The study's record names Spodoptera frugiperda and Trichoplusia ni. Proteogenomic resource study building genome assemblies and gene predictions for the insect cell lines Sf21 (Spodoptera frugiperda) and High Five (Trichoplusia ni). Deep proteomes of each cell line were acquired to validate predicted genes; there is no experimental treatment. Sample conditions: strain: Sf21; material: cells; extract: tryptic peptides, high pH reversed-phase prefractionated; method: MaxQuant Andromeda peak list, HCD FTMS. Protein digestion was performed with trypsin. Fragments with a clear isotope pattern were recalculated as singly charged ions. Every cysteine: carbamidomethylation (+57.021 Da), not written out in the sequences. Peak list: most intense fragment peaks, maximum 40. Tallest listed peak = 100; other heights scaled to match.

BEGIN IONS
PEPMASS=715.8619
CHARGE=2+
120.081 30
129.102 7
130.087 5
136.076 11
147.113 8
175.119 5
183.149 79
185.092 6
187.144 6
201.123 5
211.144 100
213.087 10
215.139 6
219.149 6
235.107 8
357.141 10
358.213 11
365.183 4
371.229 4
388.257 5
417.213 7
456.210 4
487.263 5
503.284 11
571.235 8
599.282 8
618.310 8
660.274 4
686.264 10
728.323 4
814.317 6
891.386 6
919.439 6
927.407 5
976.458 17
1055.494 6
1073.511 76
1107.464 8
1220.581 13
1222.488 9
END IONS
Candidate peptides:
* PLFPGSDVDDQLK (high, 99%)
Mods: none | Molecular formula: C64H99N15O22 | Calculated monoisotopic mass: 1429.7089 Da | Matched intensity: 75% | Bond coverage: 8 of 12 | Order not shown by the fragments: P1-L2, S6-V8, Q11-L12
Matched peaks: 120.081 -> imm. F, 129.102 -> y1-H2O, 130.087 -> y1-NH3, 147.113 -> y1, 183.149 -> a2, 211.144 -> b2, 357.141 -> int(PGSD), 358.213 -> b3, 371.229 -> y3-NH3, 388.257 -> y3, 456.210 -> int(PGSDV), 503.284 -> y4, 571.235 -> int(PGSDVD), 618.310 -> y5, 919.439 -> y8, 976.458 -> y9, 1055.494 -> y10-H2O, 1073.511 -> y10, 1220.581 -> y11